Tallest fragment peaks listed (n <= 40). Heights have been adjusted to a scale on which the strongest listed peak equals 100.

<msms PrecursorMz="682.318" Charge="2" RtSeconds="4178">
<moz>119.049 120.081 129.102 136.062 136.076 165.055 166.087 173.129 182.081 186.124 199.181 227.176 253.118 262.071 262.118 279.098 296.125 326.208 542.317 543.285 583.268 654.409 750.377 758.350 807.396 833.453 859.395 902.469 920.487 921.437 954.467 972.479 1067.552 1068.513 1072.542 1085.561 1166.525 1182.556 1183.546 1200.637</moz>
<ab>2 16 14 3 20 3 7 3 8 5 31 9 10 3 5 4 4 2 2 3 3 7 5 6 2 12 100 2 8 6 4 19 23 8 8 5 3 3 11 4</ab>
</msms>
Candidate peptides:
1. GKYSSNLGNFNY [0.99]
Mods: none
Molecular formula: C61H86N16O20
Bonds covered: 6 of 11
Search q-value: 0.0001
Protein: Apoptosis inhibitor 5 (API5, Q9BZZ5)
Protein's organism: Homo sapiens
Precursor neutral mass: 1362.621 Da
Assigned peaks:
immonium F 120.081
immonium Y 136.076
y1 182.081
b2 186.124
y2-NH3 279.098
y2 296.125
b11-NH3²⁺ 583.268
b7 750.377
b8 807.396
b9 921.437
b10 1068.513
b11 1182.556

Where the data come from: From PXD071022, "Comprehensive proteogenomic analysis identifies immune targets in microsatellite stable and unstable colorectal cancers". The sample derives from Homo sapiens. The peptides were measured without protease digestion. The experiment used Orbitrap Ascend as its mass spectrometer.